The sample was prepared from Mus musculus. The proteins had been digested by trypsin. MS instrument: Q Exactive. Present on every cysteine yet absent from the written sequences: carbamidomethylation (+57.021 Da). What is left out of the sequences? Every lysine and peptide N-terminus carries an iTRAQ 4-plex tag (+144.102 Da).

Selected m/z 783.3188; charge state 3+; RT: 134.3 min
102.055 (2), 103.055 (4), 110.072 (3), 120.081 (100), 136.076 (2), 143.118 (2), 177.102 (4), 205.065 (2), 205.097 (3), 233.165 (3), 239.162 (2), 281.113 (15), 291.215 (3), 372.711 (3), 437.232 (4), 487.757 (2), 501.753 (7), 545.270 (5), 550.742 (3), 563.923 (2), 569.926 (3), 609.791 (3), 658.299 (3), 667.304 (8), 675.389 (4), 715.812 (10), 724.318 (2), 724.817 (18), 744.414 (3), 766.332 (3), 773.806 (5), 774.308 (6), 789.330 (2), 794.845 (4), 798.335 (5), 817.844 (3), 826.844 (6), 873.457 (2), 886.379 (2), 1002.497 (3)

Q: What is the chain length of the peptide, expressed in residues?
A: A total of 17 residues.

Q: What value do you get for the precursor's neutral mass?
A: Applying (m/z − 1.00728) × 3 yields 2346.935 Da.

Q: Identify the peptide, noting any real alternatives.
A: {"KEES(+79.97)EESEDDM(+15.99)GFGLFD": "near certain, 99%"}

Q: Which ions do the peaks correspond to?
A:
* 281.113 = y2
* 675.389 = b3
* 550.742 = b6(2+)
* 773.806 = b10(2+)
* 744.414 = b4-H3PO4
* 372.711 = b4-H3PO4(2+)
* 873.457 = b5-H3PO4
* 437.232 = b5-H3PO4(2+)
* 1002.497 = b6-H3PO4
* 501.753 = b6-H3PO4(2+)
* 545.270 = b7-H3PO4(2+)
* 609.791 = b8-H3PO4(2+)
* 667.304 = b9-H3PO4(2+)
* 724.817 = b10-H3PO4(2+)
* 798.335 = b11-H3PO4(2+)
* 826.844 = b12-H3PO4(2+)
* 177.102 = internal GF-CO
* 205.065 = internal M(+15.99)G
* 205.097 = internal GF
* 102.055 = imm E
* 120.081 = imm F
* 774.308 = b10(2+)+i

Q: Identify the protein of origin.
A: Large ribosomal subunit protein P1 (Rplp1, P47955), residues 98 to 114.

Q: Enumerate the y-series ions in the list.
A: y2.

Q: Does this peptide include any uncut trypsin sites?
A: 1, located after K1.

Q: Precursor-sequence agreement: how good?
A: The theoretical value, m/z 783.3183, yields a relative error of +0.6 ppm.